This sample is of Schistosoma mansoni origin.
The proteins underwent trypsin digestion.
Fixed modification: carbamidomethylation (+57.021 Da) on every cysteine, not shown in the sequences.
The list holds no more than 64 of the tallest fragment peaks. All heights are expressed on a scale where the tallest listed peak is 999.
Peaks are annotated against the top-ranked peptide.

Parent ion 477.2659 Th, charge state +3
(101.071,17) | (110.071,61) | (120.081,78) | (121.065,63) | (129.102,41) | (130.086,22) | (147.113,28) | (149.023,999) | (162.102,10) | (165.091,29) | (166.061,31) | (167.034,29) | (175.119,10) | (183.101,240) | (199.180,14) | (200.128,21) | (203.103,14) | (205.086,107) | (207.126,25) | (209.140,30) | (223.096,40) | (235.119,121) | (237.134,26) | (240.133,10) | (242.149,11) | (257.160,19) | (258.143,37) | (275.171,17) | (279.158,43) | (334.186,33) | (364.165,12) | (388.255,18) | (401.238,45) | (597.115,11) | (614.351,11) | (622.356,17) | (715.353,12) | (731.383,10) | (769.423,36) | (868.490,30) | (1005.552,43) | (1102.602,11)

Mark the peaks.
147.113 y1, 275.171 y2, 388.255 y3, 622.356 y5, 769.423 y6, 868.490 y7, 1005.552 y8, 1102.602 y9, 129.102 y1-H2O, 130.086 y1-NH3, 257.160 y2-H2O, 258.143 y2-NH3, 101.071 immonium Q, 110.071 immonium H, 120.081 immonium F

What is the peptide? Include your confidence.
{"EVVPHVFSFLQK": "99%"}